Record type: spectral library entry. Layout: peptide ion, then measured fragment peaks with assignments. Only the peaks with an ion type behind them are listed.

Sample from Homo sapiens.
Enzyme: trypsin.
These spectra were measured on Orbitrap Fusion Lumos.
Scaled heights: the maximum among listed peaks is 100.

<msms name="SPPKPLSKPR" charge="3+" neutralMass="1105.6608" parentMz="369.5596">
<mz>157.097 175.119 185.093 272.172 340.550 349.221 413.269 461.796 487.300 600.377 697.436</mz>
<intensity>59.18 9.56 14.62 10.56 24.62 30.59 5.26 18.27 14.32 6.13 100.00</intensity>
<ann>"a2" "y1" "b2" "y2" "y9+++" "y6++" "y7++" "y8++" "y4" "y5" "y6"</ann>
</msms>
ID confidence: confident, 99%

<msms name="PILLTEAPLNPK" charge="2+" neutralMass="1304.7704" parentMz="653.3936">
<mz>183.149 211.144 244.167 324.228 325.188 396.223 437.306 568.346 639.385 768.422 869.478 982.550 1095.637</mz>
<intensity>100.00 67.04 20.75 54.44 14.67 13.87 18.87 38.84 31.74 30.32 66.26 42.82 46.09</intensity>
<ann>"a2" "b2" "y2" "b3" "internal-PLN" "internal-APLN" "b4" "y5" "y6" "y7" "y8" "y9" "y10"</ann>
</msms>
ID confidence: confident, 99%